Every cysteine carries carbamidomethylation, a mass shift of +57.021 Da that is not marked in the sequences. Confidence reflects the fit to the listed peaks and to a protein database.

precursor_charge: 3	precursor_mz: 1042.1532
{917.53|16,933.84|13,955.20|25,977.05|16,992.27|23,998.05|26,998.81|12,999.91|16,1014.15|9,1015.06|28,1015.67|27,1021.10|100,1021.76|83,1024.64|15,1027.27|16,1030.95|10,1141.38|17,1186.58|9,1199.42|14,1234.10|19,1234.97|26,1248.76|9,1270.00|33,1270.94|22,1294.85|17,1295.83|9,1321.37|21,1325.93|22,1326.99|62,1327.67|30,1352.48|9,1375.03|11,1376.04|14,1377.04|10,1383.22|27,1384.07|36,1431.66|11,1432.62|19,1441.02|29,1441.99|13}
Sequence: M(+15.99)PDLNAADVEAAMRM(+15.99)VEGTARSMGIVIED [45%] / M(+15.99)PDLNAADVEAAM(+15.99)RMVEGTARSMGIVIED [35%] / M(+15.99)PDLNAADVEAAMRMVEGTARSM(+15.99)GIVIED [10%]
The doubt is over which residue is modified.
From protein: Large ribosomal subunit protein uL11 (rplK, Q06796)
Location: 113-141
Measured neutral mass: 3123.438 Da
Assignments (top candidate):
- 1027.27: y19(2+)
- 1141.38: y21(2+)
- 1234.10: y23(2+)
- 1248.76: y12
- 1270.00: y24(2+)
- 1325.93: b25(2+)
- 1326.99: y25(2+)
- 1383.22: y26(2+)
- 1431.66: b27(2+) or y27-H2O(2+)
- 1441.02: y27(2+)

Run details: Sample: Bacillus subtilis subsp. subtilis str. 168. Digested with trypsin. The method of fragmentation was CID. Fragment tolerance: 0.5 m/z.